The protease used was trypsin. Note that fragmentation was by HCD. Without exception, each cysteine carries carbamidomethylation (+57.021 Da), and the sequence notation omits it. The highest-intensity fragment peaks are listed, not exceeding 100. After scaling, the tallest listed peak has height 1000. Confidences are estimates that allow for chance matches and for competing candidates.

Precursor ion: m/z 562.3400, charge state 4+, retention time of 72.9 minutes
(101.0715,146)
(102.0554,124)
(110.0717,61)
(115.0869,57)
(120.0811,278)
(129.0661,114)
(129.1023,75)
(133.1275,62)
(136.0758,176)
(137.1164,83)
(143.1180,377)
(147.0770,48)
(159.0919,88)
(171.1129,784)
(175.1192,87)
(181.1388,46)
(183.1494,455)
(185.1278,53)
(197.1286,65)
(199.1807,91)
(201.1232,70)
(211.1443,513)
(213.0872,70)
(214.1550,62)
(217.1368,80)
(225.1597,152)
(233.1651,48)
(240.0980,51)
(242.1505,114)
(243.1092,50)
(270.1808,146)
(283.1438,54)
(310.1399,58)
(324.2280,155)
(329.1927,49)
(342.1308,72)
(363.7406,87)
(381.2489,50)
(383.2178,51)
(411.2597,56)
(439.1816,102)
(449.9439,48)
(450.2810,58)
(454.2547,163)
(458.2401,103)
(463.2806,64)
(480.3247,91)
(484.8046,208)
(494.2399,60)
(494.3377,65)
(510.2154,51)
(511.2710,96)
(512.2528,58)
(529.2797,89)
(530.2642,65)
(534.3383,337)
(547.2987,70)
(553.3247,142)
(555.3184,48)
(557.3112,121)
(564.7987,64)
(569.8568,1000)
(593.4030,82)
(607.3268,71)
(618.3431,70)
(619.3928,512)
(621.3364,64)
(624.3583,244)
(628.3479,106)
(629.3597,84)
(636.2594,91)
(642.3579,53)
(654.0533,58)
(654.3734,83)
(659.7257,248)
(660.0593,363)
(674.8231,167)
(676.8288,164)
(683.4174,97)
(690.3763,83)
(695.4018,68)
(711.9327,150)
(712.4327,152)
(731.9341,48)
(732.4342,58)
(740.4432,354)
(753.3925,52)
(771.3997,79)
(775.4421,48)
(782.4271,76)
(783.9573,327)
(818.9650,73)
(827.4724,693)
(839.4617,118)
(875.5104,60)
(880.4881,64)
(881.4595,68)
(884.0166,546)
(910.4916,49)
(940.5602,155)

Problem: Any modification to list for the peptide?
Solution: Nope.

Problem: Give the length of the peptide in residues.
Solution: Length: 22 residues.

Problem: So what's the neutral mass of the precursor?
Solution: Take the m/z, subtract 1.00728, multiply what remains by 4, and you get 2245.331 Da.

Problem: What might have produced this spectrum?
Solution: VAVPLLSSGGQVAVLELRKPGR [99%]

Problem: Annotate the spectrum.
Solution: 101.0715 (Q immonium), 102.0554 (E immonium), 143.1180 (a2), 171.1129 (b2), 175.1192 (y1), 183.1494 (int PL-CO), 197.1286 (int VP), 201.1232 (int LS), 211.1443 (int PL), 243.1092 (int GGQ), 270.1808 (b3), 324.2280 (int PLL), 329.1927 (y3), 363.7406 (y6 2+), 381.2489 (int AVPL), 411.2597 (int PLLS), 484.8046 (y8 2+), 534.3383 (y9 2+), 555.3184 (int PLLSSG), 569.8568 (y10 2+), 593.4030 (b6), 619.3928 (y11 2+), 659.7257 (y19 3+), 660.0593 (y19 3+ M+1), 683.4174 (y12 2+), 711.9327 (y13 2+), 712.4327 (y13 2+ M+1), 731.9341 (y14-NH3 2+), 732.4342 (y14-NH3 2+ M+1), 740.4432 (y14 2+), 775.4421 (y15-NH3 2+), 783.9573 (y15 2+), 818.9650 (y16-NH3 2+), 827.4724 (y16 2+), 875.5104 (y17-NH3 2+), 884.0166 (y17 2+), 940.5602 (y18 2+)

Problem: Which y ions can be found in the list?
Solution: y1, y3, y6, y8, y9, y10, y11, y12, y13, y14, y15, y16, y17, y18 and y19.

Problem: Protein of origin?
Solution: Coronin-7 (CORO7, P57737), residues 511 to 532.

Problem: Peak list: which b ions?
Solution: b2, b3 and b6.

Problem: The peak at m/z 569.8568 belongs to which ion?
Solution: That's y10 2+ at m/z 569.8568, in other words the last 10 residues (AVLELRKPGR), charge 2+.